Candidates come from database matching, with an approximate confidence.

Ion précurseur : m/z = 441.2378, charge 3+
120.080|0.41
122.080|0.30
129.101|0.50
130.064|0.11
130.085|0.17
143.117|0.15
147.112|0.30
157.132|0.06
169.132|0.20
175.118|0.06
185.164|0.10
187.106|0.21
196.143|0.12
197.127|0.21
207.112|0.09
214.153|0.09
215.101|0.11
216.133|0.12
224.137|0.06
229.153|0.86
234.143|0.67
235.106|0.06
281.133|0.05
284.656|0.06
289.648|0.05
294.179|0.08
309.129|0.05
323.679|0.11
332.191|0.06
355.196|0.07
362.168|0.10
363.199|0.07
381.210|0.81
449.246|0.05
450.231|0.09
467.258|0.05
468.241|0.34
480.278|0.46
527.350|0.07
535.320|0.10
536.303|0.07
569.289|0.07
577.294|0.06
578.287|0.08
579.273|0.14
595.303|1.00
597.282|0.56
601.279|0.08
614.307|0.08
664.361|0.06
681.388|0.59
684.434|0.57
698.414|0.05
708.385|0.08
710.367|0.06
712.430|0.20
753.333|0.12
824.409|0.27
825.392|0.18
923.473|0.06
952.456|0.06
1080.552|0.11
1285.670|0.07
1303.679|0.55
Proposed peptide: QIKDELDVFSK, high, 99%
Modified residues: none
Elemental formula: C59H96N14O20
Mass error: -0.7 ppm
Matched intensity: 56%
Backbone bonds with an ion: 8 of 10
Residues the ladder does not order: Q1-I2, D4-E5
Identified fragments: imm F at 120.080, y1-H2O at 129.101, y1-NH3 at 130.085, y1 at 147.112, DV-CO internal at 187.106, FS-CO internal at 207.112, a2 at 214.153, DV internal at 215.101, y2-H2O at 216.133, b2-H2O at 224.137, y2 at 234.143, FS internal at 235.106, b6-H2O^2+ at 355.196, DVF internal at 362.168, y3-H2O at 363.199, y3 at 381.210, b4-H2O at 467.258, b4-NH3 at 468.241, y4 at 480.278, y5-H2O at 577.294, y5 at 595.303, b5-NH3 at 597.282, b5 at 614.307, y6 at 708.385, b6-NH3 at 710.367, b7-H2O at 824.409, b7-NH3 at 825.392, b8-H2O at 923.473, y8 at 952.456, y9 at 1080.552

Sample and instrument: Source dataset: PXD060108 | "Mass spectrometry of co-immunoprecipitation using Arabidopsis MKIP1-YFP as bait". Sample origin: Arabidopsis thaliana. Soluble leaf proteins immunoprecipitated with anti-YFP µMACS beads; TCA precipitation, microwave trypsin digestion, optional Phoenix cleanup; nanoAcquity C18 90-min gradient, Q Exactive DDA top12 HCD; MaxQuant. Conditions of this sample: strain: Col-0; extract: anti-YFP co-immunoprecipitate. The enzyme used for digestion was trypsin. The mass spectrometer used for acquisition was Q Exactive. Peaks come from MaxQuant's processed lists, in which most multiply charged fragments are given as 1+.